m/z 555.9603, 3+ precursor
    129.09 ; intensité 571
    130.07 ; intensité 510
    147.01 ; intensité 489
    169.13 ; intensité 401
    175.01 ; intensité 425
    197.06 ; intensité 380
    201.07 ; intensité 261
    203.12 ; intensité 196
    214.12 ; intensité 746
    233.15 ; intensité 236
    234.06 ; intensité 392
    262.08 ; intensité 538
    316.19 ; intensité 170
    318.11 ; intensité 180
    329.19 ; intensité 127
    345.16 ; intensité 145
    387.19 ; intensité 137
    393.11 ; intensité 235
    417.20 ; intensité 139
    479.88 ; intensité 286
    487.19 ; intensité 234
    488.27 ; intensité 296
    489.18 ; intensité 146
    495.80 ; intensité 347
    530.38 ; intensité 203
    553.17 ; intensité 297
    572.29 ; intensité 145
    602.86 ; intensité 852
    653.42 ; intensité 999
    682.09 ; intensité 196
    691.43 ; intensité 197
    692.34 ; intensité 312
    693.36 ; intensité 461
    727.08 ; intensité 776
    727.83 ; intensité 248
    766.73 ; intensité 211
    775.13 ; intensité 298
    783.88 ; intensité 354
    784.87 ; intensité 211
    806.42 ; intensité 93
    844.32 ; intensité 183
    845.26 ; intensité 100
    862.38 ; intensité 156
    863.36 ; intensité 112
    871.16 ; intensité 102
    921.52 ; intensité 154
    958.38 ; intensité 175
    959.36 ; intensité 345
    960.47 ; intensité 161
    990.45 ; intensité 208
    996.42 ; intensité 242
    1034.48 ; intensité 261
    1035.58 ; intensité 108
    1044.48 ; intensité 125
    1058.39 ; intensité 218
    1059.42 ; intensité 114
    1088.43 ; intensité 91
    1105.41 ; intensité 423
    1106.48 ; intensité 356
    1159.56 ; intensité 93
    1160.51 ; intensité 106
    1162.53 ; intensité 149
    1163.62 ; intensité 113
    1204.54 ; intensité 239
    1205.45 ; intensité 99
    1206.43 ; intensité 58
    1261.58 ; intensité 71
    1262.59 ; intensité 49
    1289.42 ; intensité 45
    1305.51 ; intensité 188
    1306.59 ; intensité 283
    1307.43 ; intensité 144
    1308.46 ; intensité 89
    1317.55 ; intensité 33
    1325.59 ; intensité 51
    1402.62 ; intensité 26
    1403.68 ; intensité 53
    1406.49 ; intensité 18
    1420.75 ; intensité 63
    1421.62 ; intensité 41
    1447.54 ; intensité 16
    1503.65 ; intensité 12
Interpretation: VNFTVDQIRSIMDK
Probability: 90%
Other candidates: VNFTVDQIRAIM(ox)DK, 5%
Different peptides fit this precursor.
Mods: none
Molecular formula: C72H120N20O23S
Calculated monoisotopic mass: 1664.8556 Da
Precursor error: +2.1 ppm
Explained intensity: 46%
Cleavages seen: 11 of 13
Residues the ladder does not order: I8-S10
Annotation under the best match: {"129.09": "y1-H2O", "147.01": "y1", "197.06": "y3 2+ or b2-NH3", "214.12": "b2", "262.08": "y2", "393.11": "y3", "488.27": "y4-H2O", "495.80": "y8 2+", "553.17": "y9 2+", "602.86": "y10 2+", "653.42": "y11 2+", "727.08": "y12 2+", "783.88": "y13 2+", "862.38": "y7", "990.45": "y8", "1088.43": "y9-NH3", "1105.41": "y9", "1106.48": "y9 isotope", "1160.51": "b10", "1204.54": "y10", "1205.45": "y10 isotope", "1305.51": "y11"}

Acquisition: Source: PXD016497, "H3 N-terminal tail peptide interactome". The analysed material came from Xenopus laevis. Proteolysis: trypsin. Run on Orbitrap Fusion, fragmented with HCD. Fragment masses are of low resolution, good to about 0.5 m/z.